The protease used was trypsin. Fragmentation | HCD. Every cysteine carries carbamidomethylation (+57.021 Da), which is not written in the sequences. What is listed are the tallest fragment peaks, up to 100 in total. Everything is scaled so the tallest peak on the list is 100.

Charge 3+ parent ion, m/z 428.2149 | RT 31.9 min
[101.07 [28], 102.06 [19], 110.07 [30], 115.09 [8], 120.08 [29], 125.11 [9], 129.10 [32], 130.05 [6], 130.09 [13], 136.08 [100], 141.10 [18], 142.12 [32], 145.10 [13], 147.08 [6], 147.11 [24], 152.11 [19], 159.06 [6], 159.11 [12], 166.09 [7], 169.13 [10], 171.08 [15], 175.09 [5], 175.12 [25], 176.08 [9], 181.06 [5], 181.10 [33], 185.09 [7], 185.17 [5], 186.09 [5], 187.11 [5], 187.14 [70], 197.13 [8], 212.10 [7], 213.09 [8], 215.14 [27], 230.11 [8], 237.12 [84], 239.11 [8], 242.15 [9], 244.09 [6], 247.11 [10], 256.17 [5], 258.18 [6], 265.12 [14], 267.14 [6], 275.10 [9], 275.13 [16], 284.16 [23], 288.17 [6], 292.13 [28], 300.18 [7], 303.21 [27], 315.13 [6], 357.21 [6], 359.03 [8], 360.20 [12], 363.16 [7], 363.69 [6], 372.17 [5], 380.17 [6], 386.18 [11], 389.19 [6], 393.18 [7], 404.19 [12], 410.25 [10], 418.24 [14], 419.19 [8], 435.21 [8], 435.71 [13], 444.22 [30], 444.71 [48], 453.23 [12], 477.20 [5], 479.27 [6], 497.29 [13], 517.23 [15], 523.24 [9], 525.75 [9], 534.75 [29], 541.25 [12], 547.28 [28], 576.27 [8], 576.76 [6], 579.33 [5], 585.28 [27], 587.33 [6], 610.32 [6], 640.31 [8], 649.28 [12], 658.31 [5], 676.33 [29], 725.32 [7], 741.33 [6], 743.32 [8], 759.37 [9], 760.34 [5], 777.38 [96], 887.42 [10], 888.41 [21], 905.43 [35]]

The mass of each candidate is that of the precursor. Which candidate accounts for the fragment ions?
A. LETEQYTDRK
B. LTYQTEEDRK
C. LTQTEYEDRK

B. Matched b and y ion counts: 5 for A, 11 for B and 8 for C.

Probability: 99%
Marked peaks: {"imm Y": 136.08, "y6": 777.38, "internal TY-CO": 237.12, "a2": 187.14, "y7-NH3++": 444.71, "y7": 905.43, "y1-H2O": 129.10, "y7-H2O++": 444.22, "y8++": 534.75, "y5": 676.33, "imm Q": 101.07, "internal YQ": 292.13, "y4": 547.28, "y9++": 585.28, "b2": 215.14, "y2": 303.21, "y1": 147.11, "y7-NH3": 888.41, "imm E": 102.06, "internal TY": 265.12, "y3": 418.24, "y1-NH3": 130.09, "internal TY-H2O": 247.11, "y7-H2O": 887.42, "y6-H2O": 759.37, "y8-H2O++": 525.75, "b2-H2O": 197.13, "internal QT": 230.11, "y9-H2O++": 576.27, "internal TYQ": 393.18, "internal QT-H2O": 212.10, "y6++": 389.19, "y9-NH3++": 576.76, "y5-H2O": 658.31}